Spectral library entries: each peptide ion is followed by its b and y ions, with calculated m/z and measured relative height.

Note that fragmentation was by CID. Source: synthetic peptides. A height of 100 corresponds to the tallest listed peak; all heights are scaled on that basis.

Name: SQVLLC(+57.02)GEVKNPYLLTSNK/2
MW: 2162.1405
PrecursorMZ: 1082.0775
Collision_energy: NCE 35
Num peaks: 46
315.166 3 b(3)+
348.188 6 y(3)+
428.250 9 b(4)+
449.235 19 y(4)+
525.285 1 y(9)++
541.334 8 b(5)+
562.320 22 y(5)+
589.332 1 y(10)++
614.821 2 b(11)++
663.348 1 b(12)++
675.404 17 y(6)+
701.365 7 b(6)+
703.388 1 y(12)++
744.879 2 b(13)++
758.387 5 b(7)+
801.421 7 b(14)++
811.914 14 y(14)++
838.467 4 y(7)+
857.963 4 b(15)++
868.456 16 y(15)++
887.429 20 b(8)+
908.487 4 b(16)++
924.998 27 y(16)++
935.520 75 y(8)+
952.003 4 b(17)++
974.532 26 y(17)++
986.498 32 b(9)+
1009.025 2 b(18)++
1038.562 5 y(18)++
1049.563 100 y(9)+
1114.593 6 b(10)+
1177.658 55 y(10)+
1228.635 45 b(11)+
1276.726 43 y(11)+
1325.688 1 b(12)+
1405.769 11 y(12)+
1462.790 58 y(13)+
1488.752 18 b(13)+
1601.836 32 b(14)+
1622.821 59 y(14)+
1714.920 34 b(15)+
1735.905 25 y(15)+
1815.967 13 b(16)+
1848.989 8 y(16)+
1902.999 5 b(17)+
1948.057 3 y(17)+

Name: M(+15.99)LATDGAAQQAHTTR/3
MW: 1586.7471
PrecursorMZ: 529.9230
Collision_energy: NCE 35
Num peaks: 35
175.119 1 y(1)+
189.111 1 y(3)++
257.640 1 y(4)++
261.127 46 b(2)+
276.167 2 y(2)+
293.159 1 y(5)++
332.164 27 b(3)+
357.188 6 y(6)++
377.214 5 y(3)+
421.217 4 y(7)++
433.212 5 b(4)+
456.736 17 y(8)++
492.254 6 y(9)++
514.273 8 y(4)+
520.765 52 y(10)++
548.238 4 b(5)+
585.310 6 y(5)+
605.260 1 b(6)+
606.277 2 b(12)++
628.803 100 y(12)++
676.297 2 b(7)+
707.325 1 b(14)++
713.369 13 y(6)+
720.863 22 y(14)++
747.334 1 b(8)+
841.427 2 y(7)+
875.393 1 b(9)+
912.465 4 y(8)+
983.502 1 y(9)+
1003.451 1 b(10)+
1040.523 1 y(10)+
1074.488 1 b(11)+
1155.550 1 y(11)+
1211.547 1 b(12)+
1256.598 1 y(12)+

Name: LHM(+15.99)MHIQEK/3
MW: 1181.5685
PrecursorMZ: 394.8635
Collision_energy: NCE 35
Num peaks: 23
126.079 1 b(2)++
147.113 7 y(1)+
251.150 34 b(2)+
259.153 6 y(4)++
265.117 2 b(4)++
276.155 3 y(2)+
327.682 7 y(5)++
333.646 23 b(5)++
390.188 1 b(6)++
398.186 2 b(3)+
404.214 5 y(3)+
454.217 19 b(7)++
466.720 100 y(7)++
517.298 25 y(4)+
518.739 32 b(8)++
529.226 3 b(4)+
535.250 74 y(8)++
654.357 4 y(5)+
666.285 7 b(5)+
779.369 2 b(6)+
785.397 2 y(6)+
907.428 1 b(7)+
932.433 1 y(7)+

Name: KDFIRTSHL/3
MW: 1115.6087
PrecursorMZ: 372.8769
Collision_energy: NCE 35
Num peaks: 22
132.102 13 y(1)+
135.084 1 y(2)++
229.124 1 y(4)++
244.129 1 b(2)+
269.161 2 y(2)+
307.174 2 y(5)++
330.695 2 b(5)++
356.193 1 y(3)+
363.716 6 y(6)++
381.219 2 b(6)++
391.198 1 b(3)+
424.735 1 b(7)++
437.251 31 y(7)++
457.241 2 y(4)+
493.264 96 b(8)++
494.764 100 y(8)++
504.282 1 b(4)+
613.342 1 y(5)+
660.383 1 b(5)+
726.426 1 y(6)+
761.430 1 b(6)+
848.462 1 b(7)+

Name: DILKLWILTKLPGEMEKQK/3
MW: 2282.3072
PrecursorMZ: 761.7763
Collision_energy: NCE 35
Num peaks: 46
229.118 3 b(2)+
275.171 1 y(2)+
292.194 1 b(5)++
332.178 1 y(5)++
342.202 3 b(3)+
385.234 1 b(6)++
403.266 3 y(3)+
425.210 3 y(7)++
470.297 3 b(4)+
473.737 12 y(8)++
498.318 3 b(8)++
530.279 5 y(9)++
532.309 3 y(4)+
548.842 2 b(9)++
583.381 9 b(5)+
594.326 3 y(10)++
612.889 5 b(10)++
644.850 6 y(11)++
663.349 7 y(5)+
669.431 17 b(11)++
701.392 6 y(12)++
717.958 9 b(12)++
746.469 8 b(13)++
769.461 3 b(6)+
792.392 4 y(6)+
849.413 8 y(7)+
850.974 23 y(14)++
876.510 3 b(15)++
882.545 11 b(7)+
907.516 28 y(15)++
941.031 5 b(16)++
946.466 100 y(8)+
971.563 16 y(16)++
995.629 13 b(8)+
1005.079 4 b(17)++
1028.105 13 y(17)++
1059.550 13 y(9)+
1069.108 4 b(18)++
1084.647 1 y(18)++
1096.677 11 b(9)+
1187.645 2 y(10)+
1224.771 6 b(10)+
1288.693 1 y(11)+
1337.855 5 b(11)+
1401.777 1 y(12)+
1752.013 1 b(15)+

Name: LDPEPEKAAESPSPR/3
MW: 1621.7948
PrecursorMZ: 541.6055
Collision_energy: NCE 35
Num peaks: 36
175.119 1 y(1)+
180.106 1 y(3)++
228.632 3 y(4)++
229.118 11 b(2)+
272.148 4 y(5)++
272.172 4 y(2)+
326.171 1 b(3)+
336.669 1 y(6)++
359.204 2 y(3)+
372.188 1 y(7)++
405.206 1 b(7)++
407.706 1 y(8)++
440.724 2 b(8)++
455.214 6 b(4)+
456.257 18 y(4)+
476.243 5 b(9)++
536.275 4 y(10)++
552.266 1 b(5)+
584.280 30 b(11)++
584.801 30 y(11)++
632.806 1 b(12)++
649.323 2 y(12)++
672.331 4 y(6)+
676.322 1 b(13)++
681.309 3 b(6)+
697.849 100 y(13)++
743.368 1 y(7)+
755.363 3 y(14)++
809.404 1 b(7)+
814.405 1 y(8)+
880.441 1 b(8)+
942.500 1 y(9)+
951.478 1 b(9)+
1080.521 1 b(10)+
1167.553 1 b(11)+
1168.596 1 y(11)+

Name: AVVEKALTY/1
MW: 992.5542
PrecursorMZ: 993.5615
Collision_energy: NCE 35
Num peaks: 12
283.129 1 y(2)+
396.213 4 y(3)+
399.224 8 b(4)+
467.250 1 y(4)+
527.319 13 b(5)+
595.345 9 y(5)+
598.356 43 b(6)+
711.440 82 b(7)+
724.388 9 y(6)+
812.488 100 b(8)+
823.456 6 y(7)+
922.524 1 y(8)+

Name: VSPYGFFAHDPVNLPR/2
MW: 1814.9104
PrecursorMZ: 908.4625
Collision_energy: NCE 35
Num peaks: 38
272.172 2 y(2)+
385.256 2 y(3)+
447.224 1 b(4)+
474.257 2 y(8)++
499.299 4 y(4)+
503.743 1 b(9)++
504.245 1 b(5)+
583.309 1 y(10)++
598.367 1 y(5)+
609.783 2 b(11)++
651.314 4 b(6)+
656.844 7 y(11)++
659.317 1 b(12)++
685.354 9 y(12)++
695.420 97 y(6)+
716.338 1 b(13)++
766.886 3 y(13)++
772.880 2 b(14)++
798.382 7 b(7)+
810.447 26 y(7)+
815.412 100 y(14)++
821.407 1 b(15)++
858.928 13 y(15)++
869.419 8 b(8)+
947.506 29 y(8)+
1006.478 16 b(9)+
1018.543 22 y(9)+
1121.505 52 b(10)+
1165.611 20 y(10)+
1218.558 1 b(11)+
1312.680 4 y(11)+
1317.626 3 b(12)+
1369.701 5 y(12)+
1431.669 5 b(13)+
1532.765 1 y(13)+
1544.753 9 b(14)+
1629.817 1 y(14)+
1641.806 2 b(15)+

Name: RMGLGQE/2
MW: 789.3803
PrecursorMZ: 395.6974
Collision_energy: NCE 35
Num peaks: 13
148.060 38 y(1)+
258.142 5 b(5)++
276.119 5 y(2)+
288.149 12 b(2)+
322.171 19 b(6)++
333.140 19 y(3)+
345.170 5 b(3)+
446.225 2 y(4)+
458.254 67 b(4)+
503.246 6 y(5)+
515.276 19 b(5)+
634.286 1 y(6)+
643.334 100 b(6)+

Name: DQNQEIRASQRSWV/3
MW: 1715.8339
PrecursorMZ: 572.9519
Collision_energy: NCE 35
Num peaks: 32
244.093 15 b(2)+
274.153 2 y(4)++
304.166 1 y(2)+
338.182 1 y(5)++
358.136 3 b(3)+
381.698 1 y(6)++
391.198 2 y(3)+
417.217 1 y(7)++
442.715 5 b(7)++
478.233 4 b(8)++
486.194 6 b(4)+
495.267 34 y(8)++
521.749 4 b(9)++
547.299 5 y(4)+
551.809 40 y(9)++
585.779 1 b(10)++
615.237 6 b(5)+
616.331 33 y(10)++
663.829 4 b(11)++
675.357 9 y(5)+
680.360 22 y(11)++
707.345 6 b(12)++
737.381 100 y(12)++
762.389 5 y(6)+
800.385 28 b(13)++
801.411 5 y(13)++
833.426 4 y(7)+
884.422 1 b(7)+
955.459 1 b(8)+
989.528 1 y(8)+
1042.491 1 b(9)+
1102.612 1 y(9)+